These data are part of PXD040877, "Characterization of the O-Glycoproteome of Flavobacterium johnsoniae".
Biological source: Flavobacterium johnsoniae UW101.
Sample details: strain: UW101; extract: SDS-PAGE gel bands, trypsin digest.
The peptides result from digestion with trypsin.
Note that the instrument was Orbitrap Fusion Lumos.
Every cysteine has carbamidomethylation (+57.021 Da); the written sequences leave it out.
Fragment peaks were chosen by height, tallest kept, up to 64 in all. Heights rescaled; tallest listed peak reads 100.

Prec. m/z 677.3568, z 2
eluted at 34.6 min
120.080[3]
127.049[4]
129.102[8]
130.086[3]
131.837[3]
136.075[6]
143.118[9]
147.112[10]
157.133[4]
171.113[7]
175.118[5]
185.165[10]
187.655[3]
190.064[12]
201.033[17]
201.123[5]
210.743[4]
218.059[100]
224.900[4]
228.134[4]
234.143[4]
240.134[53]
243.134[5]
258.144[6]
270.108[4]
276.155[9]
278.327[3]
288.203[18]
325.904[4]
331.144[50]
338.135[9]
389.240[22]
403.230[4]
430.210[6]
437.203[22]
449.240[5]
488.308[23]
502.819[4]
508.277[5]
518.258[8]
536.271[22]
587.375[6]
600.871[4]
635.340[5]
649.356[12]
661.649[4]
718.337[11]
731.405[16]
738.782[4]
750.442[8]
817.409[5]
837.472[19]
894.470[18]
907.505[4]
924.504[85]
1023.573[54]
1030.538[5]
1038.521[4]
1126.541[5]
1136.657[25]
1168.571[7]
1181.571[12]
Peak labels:
147.112  y1
276.155  y2
389.240  y3
488.308  y4
587.375  y5
750.442  y6
837.472  y7
924.504  y8
1023.573  y9
1136.657  y10
218.059  b2
331.144  b3
430.210  b4
129.102  y1-H2O
130.086  y1-NH3
258.144  y2-H2O
190.064  a2
243.134  internal IE
338.135  internal SSY
437.203  internal VSSY
449.240  internal SYVV
136.075  imm Y
Peptide: GCLVSSYVVIEK, 0.99
Mods: only the fixed ones | Calculated monoisotopic mass: 1352.7010 Da | Mass error: -1.4 ppm | Backbone bonds with an ion: 10 of 11 | Protein: Regulator of chromosome condensation, RCC1 (Fjoh_1189, A5FKP6) | Taxon: Flavobacterium johnsoniae | Order taken from the database: G1-C2